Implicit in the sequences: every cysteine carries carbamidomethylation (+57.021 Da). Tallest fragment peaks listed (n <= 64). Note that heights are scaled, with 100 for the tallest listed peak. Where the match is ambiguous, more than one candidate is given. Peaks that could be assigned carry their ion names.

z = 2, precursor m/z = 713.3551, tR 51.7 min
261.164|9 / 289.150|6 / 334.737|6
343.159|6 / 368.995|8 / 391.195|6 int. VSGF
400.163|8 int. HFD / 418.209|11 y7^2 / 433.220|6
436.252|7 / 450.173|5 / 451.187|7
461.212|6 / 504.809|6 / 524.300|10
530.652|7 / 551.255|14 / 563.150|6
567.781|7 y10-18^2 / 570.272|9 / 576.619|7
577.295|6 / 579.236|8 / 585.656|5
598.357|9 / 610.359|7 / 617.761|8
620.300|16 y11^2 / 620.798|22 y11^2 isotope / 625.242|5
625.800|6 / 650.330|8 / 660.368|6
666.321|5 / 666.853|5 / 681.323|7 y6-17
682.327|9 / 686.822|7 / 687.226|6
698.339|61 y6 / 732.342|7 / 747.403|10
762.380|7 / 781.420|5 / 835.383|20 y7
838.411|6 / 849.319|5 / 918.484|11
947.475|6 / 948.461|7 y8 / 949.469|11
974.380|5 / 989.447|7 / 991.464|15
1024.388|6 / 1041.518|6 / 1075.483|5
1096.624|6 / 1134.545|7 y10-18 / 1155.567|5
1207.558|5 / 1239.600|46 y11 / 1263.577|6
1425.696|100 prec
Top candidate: SVSGFLHFDTSTK, probability 90%
Modified residues: none; Cleavages seen: 4 of 12; From protein: Nucleoporin 205 (NUP205, A0A3Q1N4S4); Protein positions: 1189-1201

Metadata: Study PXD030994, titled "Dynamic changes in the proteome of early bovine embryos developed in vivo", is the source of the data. The sample under study is from Bos taurus. Conditions of this sample: strain: Holstein (donor dams); material: pooled embryos; setting: developed in vivo; time: blastocyst. The enzyme used for digestion was trypsin. The measurements were made on timsTOF Pro.